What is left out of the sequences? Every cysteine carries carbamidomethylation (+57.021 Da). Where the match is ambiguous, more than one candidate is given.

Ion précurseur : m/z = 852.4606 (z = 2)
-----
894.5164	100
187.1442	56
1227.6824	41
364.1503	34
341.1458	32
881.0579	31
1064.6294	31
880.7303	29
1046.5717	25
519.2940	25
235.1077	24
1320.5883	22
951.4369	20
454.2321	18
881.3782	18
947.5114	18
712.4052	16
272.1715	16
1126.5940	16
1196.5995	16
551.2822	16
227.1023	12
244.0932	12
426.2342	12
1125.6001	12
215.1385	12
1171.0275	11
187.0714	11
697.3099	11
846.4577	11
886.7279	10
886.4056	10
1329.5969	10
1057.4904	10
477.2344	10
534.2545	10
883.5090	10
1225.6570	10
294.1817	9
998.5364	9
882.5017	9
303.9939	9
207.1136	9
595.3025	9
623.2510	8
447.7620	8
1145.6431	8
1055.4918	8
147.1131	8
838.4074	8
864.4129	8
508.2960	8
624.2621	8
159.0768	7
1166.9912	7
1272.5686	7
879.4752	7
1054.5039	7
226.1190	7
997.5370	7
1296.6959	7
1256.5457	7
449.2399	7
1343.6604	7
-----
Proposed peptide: YAEIYGIPSAHTLLR
Assignment confidence: probable
Elemental formula: C79H122N20O22
Calculated monoisotopic mass: 1702.9043 Da
Precursor mass error: +1.4 ppm
Explained intensity: 27%
Bonds covered: 5 of 14
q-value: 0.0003
Source protein: Alpha-aminoadipic semialdehyde synthase, mitochondrial (AASS, A8E657)
Position in protein: 708-722
Stretches of unproven order: Y1-A2, G6-I7, P8-R15
Peak identities:
-----
894.5164	100 "y8"
187.1442	56 "unassigned"
1227.6824	41 "y11"
364.1503	34 "b3"
341.1458	32 "unassigned"
881.0579	31 "unassigned"
1064.6294	31 "y10"
880.7303	29 "unassigned"
1046.5717	25 "unassigned"
519.2940	25 "unassigned"
235.1077	24 "b2"
1320.5883	22 "unassigned"
951.4369	20 "unassigned"
454.2321	18 "unassigned"
881.3782	18 "unassigned"
947.5114	18 "unassigned"
712.4052	16 "unassigned"
272.1715	16 "unassigned"
1126.5940	16 "unassigned"
1196.5995	16 "unassigned"
551.2822	16 "unassigned"
227.1023	12 "unassigned"
244.0932	12 "unassigned"
426.2342	12 "unassigned"
1125.6001	12 "unassigned"
215.1385	12 "unassigned"
1171.0275	11 "unassigned"
187.0714	11 "unassigned"
697.3099	11 "unassigned"
846.4577	11 "unassigned"
886.7279	10 "unassigned"
886.4056	10 "unassigned"
1329.5969	10 "unassigned"
1057.4904	10 "unassigned"
477.2344	10 "b4"
534.2545	10 "unassigned"
883.5090	10 "unassigned"
1225.6570	10 "unassigned"
294.1817	9 "unassigned"
998.5364	9 "unassigned"
882.5017	9 "unassigned"
303.9939	9 "unassigned"
207.1136	9 "a2"
595.3025	9 "unassigned"
623.2510	8 "unassigned"
447.7620	8 "y8^2"
1145.6431	8 "unassigned"
1055.4918	8 "unassigned"
147.1131	8 "unassigned"
838.4074	8 "unassigned"
864.4129	8 "unassigned"
508.2960	8 "unassigned"
624.2621	8 "unassigned"
159.0768	7 "unassigned"
1166.9912	7 "unassigned"
1272.5686	7 "unassigned"
879.4752	7 "unassigned"
1054.5039	7 "unassigned"
226.1190	7 "unassigned"
997.5370	7 "unassigned"
1296.6959	7 "unassigned"
1256.5457	7 "unassigned"
449.2399	7 "a4"
1343.6604	7 "unassigned"
-----
Probably co-isolated: DVDRIIGLDQVAGM[Oxidation]SETAM[Oxidation]PGAFK [z=3] - 147.1131 y1, 294.1817 y2, 519.2940 y5, 838.4074 y8, 882.5017 b8, 997.5370 b9

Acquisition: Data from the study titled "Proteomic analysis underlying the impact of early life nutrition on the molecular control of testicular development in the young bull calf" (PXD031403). Species sampled: Bos taurus. Recorded for this sample: material: testes parenchyma. Digestion was done with trypsin. MS2 spectra: HCD, acquired on Q Exactive.